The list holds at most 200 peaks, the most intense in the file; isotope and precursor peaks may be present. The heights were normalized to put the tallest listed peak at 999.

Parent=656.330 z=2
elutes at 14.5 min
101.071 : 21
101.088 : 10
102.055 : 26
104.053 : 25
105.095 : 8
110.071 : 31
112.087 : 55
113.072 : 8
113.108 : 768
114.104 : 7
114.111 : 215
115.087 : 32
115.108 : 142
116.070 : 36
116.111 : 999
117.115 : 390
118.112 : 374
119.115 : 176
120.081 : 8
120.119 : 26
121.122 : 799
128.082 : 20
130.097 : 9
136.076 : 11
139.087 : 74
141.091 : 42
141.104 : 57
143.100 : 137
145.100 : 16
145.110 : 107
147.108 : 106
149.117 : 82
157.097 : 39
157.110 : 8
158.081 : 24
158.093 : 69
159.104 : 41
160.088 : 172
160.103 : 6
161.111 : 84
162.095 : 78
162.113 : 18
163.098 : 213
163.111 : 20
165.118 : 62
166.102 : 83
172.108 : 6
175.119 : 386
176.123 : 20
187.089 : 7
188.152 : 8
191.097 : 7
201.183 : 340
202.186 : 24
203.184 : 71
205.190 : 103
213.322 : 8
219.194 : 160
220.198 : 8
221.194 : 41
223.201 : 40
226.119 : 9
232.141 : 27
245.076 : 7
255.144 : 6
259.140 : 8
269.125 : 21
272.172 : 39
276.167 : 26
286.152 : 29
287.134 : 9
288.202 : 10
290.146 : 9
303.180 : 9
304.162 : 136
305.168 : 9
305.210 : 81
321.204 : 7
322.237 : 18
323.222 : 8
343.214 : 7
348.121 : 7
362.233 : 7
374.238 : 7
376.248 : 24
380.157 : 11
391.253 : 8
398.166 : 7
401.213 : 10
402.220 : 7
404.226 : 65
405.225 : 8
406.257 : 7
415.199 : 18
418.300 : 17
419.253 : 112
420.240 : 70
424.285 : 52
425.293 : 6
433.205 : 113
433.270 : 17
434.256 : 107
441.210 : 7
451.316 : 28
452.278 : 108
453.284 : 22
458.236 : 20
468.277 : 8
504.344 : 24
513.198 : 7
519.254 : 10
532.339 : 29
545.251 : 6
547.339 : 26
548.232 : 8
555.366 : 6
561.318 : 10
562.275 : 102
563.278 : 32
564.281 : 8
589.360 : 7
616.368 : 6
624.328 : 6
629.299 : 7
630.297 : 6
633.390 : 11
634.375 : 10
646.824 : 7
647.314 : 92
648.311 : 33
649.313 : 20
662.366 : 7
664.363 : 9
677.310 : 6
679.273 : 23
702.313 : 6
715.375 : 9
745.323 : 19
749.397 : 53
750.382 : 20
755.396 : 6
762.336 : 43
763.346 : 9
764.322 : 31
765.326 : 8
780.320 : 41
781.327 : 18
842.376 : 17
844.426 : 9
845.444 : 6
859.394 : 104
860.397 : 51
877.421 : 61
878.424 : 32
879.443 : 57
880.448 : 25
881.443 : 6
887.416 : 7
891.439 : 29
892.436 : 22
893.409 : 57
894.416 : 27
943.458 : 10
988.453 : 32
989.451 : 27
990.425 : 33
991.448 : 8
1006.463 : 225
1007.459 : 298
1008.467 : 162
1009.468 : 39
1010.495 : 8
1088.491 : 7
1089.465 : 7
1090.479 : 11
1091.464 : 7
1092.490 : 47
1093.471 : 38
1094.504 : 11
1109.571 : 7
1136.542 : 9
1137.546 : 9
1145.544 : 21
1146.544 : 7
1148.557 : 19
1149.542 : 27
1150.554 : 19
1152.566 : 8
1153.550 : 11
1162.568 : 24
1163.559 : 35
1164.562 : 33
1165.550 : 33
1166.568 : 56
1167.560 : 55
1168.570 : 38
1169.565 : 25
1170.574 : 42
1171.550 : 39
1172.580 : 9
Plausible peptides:
  (+304.21)-NLTMDEER: 99%
Chemical formula: C46[13C]7H90N15[15N]O20S | Monoisotopic mass: 1310.6443 Da | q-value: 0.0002 | From protein: Mitochondrial import inner membrane translocase subunit Tim10 B (A0A3Q1EJP9) | Residues: 36-43 | Protein's organism: Acanthochromis polyacanthus
Peak assignments: 175.119 y1, 304.162 y2, 433.205 y3, 548.232 y4, 679.273 y5, 780.320 y6, 893.409 y7, 419.253 b1, 532.339 b2, 633.390 b3, 879.443 b5, 1137.546 b7, 157.110 y1-H2O, 158.093 y1-NH3, 286.152 y2-H2O, 287.134 y2-NH3, 415.199 y3-H2O, 616.368 b3-NH3, 504.344 a2, 647.314 prec-H2O++, 348.121 internal TMD, 102.055 imm E, 104.053 imm M, 112.087 imm R-NH3, 113.108 tag reporter, 114.104 tag reporter, 114.111 tag reporter, 115.108 tag reporter, 116.111 tag reporter, 117.115 tag reporter, 118.112 tag reporter, 119.115 tag reporter, 120.119 tag reporter, 121.122 tag reporter, 176.123 y1 M+1, 305.168 y2 M+1, 781.327 y6 M+1, 880.448 b5 M+1, 894.416 y7 M+1

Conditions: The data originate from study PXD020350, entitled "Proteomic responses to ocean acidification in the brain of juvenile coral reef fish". Source organism: Acanthochromis polyacanthus. The peptides come from proteins digested with trypsin. Instrument of acquisition: Q Exactive HF.